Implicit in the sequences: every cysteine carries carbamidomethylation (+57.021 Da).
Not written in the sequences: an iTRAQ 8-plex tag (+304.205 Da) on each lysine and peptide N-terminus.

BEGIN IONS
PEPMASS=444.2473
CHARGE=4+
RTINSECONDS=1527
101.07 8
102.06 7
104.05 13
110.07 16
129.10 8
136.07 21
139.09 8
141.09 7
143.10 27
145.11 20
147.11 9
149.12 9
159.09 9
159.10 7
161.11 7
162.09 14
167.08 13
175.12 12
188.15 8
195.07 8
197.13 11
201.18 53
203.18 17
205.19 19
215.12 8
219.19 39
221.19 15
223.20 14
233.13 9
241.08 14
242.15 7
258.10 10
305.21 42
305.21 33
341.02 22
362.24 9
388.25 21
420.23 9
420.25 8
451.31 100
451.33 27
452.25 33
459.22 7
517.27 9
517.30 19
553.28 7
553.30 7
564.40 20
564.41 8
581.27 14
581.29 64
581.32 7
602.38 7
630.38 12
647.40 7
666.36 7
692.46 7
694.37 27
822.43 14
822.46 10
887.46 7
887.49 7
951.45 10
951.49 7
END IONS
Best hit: M[Oxidation]ELQEMQLK, probability 0.50 or M[Oxidation]EIQEMQLK, probability 0.50
Explained peaks (best match): 101.07 (imm(Q)); 102.06 (imm(E)); 104.05 (imm(M)); 305.21 (whole tag); 451.31 (y1); 452.25 (b1); 553.30 (a2); 564.40 (y2); 581.29 (b2); 692.46 (y3); 694.37 (b3); 822.43 (b4); 887.49 (prec++); 951.49 (b5)

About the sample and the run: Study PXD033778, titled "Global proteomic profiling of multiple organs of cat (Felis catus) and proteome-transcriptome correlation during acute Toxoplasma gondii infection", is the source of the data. The sample was sourced from Felis catus. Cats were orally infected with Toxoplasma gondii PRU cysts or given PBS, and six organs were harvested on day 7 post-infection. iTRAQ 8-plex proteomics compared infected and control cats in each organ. Recorded for this sample: time: 7 days post-infection. The protein sample was treated with trypsin for digestion. Acquisition was done on TripleTOF 5600.